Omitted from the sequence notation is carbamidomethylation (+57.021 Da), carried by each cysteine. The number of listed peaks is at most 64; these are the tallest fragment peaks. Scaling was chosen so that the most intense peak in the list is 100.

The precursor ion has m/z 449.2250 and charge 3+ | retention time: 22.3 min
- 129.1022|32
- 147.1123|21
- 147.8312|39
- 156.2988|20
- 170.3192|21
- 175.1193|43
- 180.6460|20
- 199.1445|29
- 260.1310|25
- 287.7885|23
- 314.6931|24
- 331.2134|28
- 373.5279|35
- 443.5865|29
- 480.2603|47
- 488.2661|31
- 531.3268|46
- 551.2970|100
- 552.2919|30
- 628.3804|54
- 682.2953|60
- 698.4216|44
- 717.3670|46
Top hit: HGSASQNLASFAR
Probability: 90%
PTMs: none | Chemical formula: C56H88N20O19 | Matched intensity: 29% | Protein match: Adenine deaminase (adeC, A0A0D8FTF0) | Protein positions: 244-256
Marked peaks: y1 at 175.1193; y4 at 480.2603; y5 at 551.2970; b7 at 682.2953
Likely interfering peptide: RLAM(ox)AGTPSIGVR, charge 3, m/z 448.92; its peaks: b4 at 488.2661; y5 at 531.3268; y6 at 628.3804; b7 at 717.3670

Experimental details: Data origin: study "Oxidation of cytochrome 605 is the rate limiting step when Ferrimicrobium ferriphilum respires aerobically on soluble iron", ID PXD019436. The sample was obtained from Ferrimicrobium acidiphilum DSM 19497. Conditions of this sample: strain: DSM 19497; material: cells. Digestion: trypsin. Mass spectrometer: Orbitrap Fusion. Fragmentation method: HCD.